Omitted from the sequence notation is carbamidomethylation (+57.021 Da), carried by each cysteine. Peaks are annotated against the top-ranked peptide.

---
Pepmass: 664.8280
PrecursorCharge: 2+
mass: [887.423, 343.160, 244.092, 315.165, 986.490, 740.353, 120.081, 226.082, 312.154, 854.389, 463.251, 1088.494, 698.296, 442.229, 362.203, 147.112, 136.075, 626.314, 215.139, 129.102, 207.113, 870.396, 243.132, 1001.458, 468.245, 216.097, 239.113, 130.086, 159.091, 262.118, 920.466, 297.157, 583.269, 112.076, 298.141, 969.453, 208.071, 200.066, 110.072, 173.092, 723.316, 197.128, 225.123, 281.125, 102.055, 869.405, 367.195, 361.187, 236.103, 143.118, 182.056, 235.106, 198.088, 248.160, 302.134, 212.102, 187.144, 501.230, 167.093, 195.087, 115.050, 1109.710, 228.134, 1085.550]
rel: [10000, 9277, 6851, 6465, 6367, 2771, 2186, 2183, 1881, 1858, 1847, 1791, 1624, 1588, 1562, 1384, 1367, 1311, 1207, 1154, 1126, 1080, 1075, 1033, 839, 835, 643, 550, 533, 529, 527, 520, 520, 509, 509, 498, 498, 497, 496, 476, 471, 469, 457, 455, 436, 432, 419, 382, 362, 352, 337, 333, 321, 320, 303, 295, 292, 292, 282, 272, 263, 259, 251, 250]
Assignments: y1 = 147.112, y2 = 248.160, y3 = 362.203, y4 = 463.251, y5 = 626.314, y6 = 740.353, y7 = 887.423, y8 = 986.490, y9 = 1085.550, b2 = 244.092, b3 = 343.160, b4 = 442.229, y1-18 = 129.102, y1-17 = 130.086, y7-18 = 869.405, y7-17 = 870.396, b2-18 = 226.082, a1 = 102.055, a2 = 216.097, a3 = 315.165, int. FN = 262.118, int. VFN = 361.187, imm F = 120.081, imm Y = 136.075
First choice: (fo)-TNVVFNYTNTK
P(correct): 0.90
Mods: formylation on the N-terminus; Elemental formula: C59H89N15O20; Precursor error: +0.5 ppm; Matched intensity: 71%; Bond coverage: 9 of 10; Species: Flavobacterium johnsoniae

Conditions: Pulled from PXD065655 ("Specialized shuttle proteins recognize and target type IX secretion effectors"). The sample originates from Flavobacterium johnsoniae. Sample details: strain: CJ1827 (streptomycin-resistant derivative of ATCC 17061); material: cell lysate; medium: Casitone Yeast Extract (CYE); extract: anti-GFP co-immunoprecipitation after DSSO cross-linking. The peptides result from digestion with trypsin. Data were collected on Q Exactive Plus. Fragment peaks have been charge-reduced to 1+ wherever their charge could be determined.